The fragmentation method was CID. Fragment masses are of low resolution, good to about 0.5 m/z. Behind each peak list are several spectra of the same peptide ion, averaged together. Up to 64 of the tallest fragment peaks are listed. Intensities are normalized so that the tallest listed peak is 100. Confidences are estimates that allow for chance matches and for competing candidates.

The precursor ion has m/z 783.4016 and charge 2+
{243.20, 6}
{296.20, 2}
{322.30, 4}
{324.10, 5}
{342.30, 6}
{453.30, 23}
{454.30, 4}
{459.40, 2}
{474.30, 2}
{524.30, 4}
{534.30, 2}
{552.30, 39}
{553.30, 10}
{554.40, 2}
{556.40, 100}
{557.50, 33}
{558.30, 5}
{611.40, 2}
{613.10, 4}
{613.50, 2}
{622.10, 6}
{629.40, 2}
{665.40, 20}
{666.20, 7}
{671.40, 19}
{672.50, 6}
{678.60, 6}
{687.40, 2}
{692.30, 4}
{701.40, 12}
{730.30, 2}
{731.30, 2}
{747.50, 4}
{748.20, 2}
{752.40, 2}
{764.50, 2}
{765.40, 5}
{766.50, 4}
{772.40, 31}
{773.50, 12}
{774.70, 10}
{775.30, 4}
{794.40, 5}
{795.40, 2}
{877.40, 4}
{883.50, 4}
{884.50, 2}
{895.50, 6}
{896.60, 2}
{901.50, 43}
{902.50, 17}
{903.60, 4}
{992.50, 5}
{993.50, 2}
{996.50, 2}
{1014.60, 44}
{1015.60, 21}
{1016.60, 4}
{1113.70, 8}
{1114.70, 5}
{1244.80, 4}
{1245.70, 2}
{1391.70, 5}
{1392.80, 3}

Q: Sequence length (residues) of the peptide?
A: It has 13 residues.

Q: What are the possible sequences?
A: Q[-17.0265]VIEVLETDPHFR - 99%

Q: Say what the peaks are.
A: 296.20: a3 | 322.30: y2 | 453.30: b4 | 454.30: b4 M+1 | 459.40: y3 | 524.30: a5 | 534.30: b5-H2O | 552.30: b5 | 553.30: b5 M+1 | 556.40: y4 | 557.50: y4 M+1 | 622.10: y10^2 | 665.40: b6 | 671.40: y5 | 672.50: y5 M+1 | 678.60: y11^2 | 772.40: y6 | 773.50: y6 M+1 | 794.40: b7 | 795.40: b7 M+1 | 883.50: y7-H2O | 895.50: b8 | 896.60: b8 M+1 | 901.50: y7 | 902.50: y7 M+1 | 992.50: b9-H2O | 996.50: y8-H2O | 1014.60: y8 | 1015.60: y8 M+1 | 1113.70: y9 | 1114.70: y9 M+1 | 1244.80: b11 | 1245.70: b11 M+1 | 1391.70: b12 | 1392.80: b12 M+1

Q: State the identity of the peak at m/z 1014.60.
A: m/z 1014.60 corresponds to y8, i.e. the last 8 residues (LETDPHFR), charge 1+.

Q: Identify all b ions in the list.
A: b4, b5, b6, b7, b8, b11 and b12.

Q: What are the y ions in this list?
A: y2, y3, y4, y5, y6, y7, y8, y9, y10 and y11.

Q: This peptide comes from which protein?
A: Nucleobindin-2 (Nucb2, Q9JI85), residues 60 to 72.